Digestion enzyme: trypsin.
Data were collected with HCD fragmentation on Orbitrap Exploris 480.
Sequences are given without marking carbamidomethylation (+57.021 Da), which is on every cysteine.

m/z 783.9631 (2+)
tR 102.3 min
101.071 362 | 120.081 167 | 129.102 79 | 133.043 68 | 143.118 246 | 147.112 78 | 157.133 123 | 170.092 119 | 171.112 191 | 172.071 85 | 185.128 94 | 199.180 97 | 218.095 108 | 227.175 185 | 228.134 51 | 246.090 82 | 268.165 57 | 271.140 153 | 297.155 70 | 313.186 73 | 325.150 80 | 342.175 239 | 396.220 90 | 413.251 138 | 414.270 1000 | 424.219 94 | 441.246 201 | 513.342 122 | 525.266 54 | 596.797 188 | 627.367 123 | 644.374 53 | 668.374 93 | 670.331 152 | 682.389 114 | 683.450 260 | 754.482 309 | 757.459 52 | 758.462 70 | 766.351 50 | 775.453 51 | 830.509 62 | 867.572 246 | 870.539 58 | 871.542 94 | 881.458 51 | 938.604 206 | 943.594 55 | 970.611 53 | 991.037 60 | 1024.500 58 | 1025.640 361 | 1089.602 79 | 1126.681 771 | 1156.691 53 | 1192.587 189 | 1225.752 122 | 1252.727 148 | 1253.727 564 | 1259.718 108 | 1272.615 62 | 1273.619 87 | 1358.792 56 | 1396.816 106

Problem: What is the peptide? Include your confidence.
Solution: AVGNVTSALAGLVPGLK, firm, 99%

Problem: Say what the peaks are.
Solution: y1+ 147.112, y4+ 414.270, y5+ 513.342, y7+ 683.450, y8+ 754.482, y9+ 867.572, y10+ 938.604, y11+ 1025.640, y12+ 1126.681, y13+ 1225.752, y15+ 1396.816, b2+ 171.112, b3+ 228.134, b4+ 342.175, b5+ 441.246, y1-H2O+ 129.102, b4-NH3+ 325.150, b5-NH3+ 424.219, b6-NH3+ 525.266, a2+ 143.118, a5+ 413.251, parent-NH3++ 775.453, int(AL-CO) 157.133, int(GN) 172.071, int(AL) 185.128, int(PGL) 268.165, int(VGN) 271.140, int(ALAG) 313.186

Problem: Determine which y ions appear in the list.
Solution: y1, y4, y5, y7, y8, y9, y10, y11, y12, y13 and y15.

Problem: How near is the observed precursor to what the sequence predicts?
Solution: The theoretical value, m/z 783.9643, yields a relative error of -1.6 ppm.

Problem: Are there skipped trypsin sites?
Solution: No site was missed.

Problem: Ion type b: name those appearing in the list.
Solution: b2, b3, b4 and b5.